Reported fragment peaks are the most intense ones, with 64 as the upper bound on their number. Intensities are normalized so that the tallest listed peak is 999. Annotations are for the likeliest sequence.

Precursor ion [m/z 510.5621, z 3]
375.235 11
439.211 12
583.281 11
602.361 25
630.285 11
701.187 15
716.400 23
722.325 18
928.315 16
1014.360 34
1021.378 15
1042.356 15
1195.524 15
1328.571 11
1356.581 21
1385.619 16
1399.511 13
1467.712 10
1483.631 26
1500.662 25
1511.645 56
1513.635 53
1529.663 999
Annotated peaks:
375.235 y3
602.361 y5
716.400 y6
1385.619 y12
701.187 b7
928.315 b9
1042.356 b10
1014.360 a10
1529.663 prec
Suggested sequence: SGGMSNELNNIISR with a calcium ion in place of two protons (+37.947 Da) (unlocalised), probability 40% / none of these, probability 60%

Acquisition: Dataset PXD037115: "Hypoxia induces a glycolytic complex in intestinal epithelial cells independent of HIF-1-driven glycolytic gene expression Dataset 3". Origin (species): Homo sapiens. Sample details: strain: Caco-2; material: cells. Digestion protease: trypsin. Data were collected on Q Exactive. Fragments with a clear isotope pattern were recalculated as singly charged ions.